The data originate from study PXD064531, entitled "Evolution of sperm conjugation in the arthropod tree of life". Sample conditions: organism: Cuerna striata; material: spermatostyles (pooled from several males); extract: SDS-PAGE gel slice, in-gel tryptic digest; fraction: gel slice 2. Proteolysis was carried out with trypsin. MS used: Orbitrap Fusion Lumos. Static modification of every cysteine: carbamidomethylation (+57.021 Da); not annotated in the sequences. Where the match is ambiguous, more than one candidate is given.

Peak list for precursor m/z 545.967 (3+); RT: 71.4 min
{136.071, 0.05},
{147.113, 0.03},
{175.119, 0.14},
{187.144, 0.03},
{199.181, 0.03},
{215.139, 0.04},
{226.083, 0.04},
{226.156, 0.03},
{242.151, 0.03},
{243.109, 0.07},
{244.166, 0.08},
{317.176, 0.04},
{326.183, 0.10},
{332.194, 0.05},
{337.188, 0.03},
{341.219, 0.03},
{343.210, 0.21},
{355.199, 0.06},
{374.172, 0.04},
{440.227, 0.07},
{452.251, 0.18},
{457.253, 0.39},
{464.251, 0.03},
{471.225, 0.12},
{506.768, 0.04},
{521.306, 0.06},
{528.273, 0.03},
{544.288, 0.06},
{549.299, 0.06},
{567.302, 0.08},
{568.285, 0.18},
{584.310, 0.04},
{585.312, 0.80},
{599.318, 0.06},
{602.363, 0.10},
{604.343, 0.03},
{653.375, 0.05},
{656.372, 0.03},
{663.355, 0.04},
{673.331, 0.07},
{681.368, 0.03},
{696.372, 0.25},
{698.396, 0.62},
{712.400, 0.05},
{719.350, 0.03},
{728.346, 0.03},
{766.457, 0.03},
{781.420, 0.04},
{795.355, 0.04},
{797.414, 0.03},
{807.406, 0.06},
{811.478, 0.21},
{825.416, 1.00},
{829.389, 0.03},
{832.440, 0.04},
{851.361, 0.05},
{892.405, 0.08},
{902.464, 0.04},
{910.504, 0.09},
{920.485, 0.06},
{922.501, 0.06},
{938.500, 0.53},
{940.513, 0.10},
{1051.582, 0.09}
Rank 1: KPEPPFEILQNPAR, probability 99%
Molecular formula: C75H118N20O21 | Matched intensity: 77% | Bond coverage: 11 of 13 | Precursor neutral mass: 1634.879 Da | Order not shown by the fragments: K1-P2, P12-A13
Identified fragments: 175.119: y1; 343.210: y3; 457.253: y4; 585.312: y5; 698.396: y6; 811.478: y7; 226.156: b2; 355.199: b3; 452.251: b4; 549.299: b5; 696.372: b6; 825.416: b7; 938.500: b8; 1051.582: b9; 326.183: y3-NH3; 440.227: y4-NH3; 568.285: y5-NH3; 681.368: y6-NH3; 584.310: y10-NH3++; 337.188: b3-H2O; 807.406: b7-H2O; 920.485: b8-H2O; 521.306: a5; 910.504: a8; 242.151: LQ internal; 243.109: QN internal; 374.172: PFE internal; 471.225: EPPF internal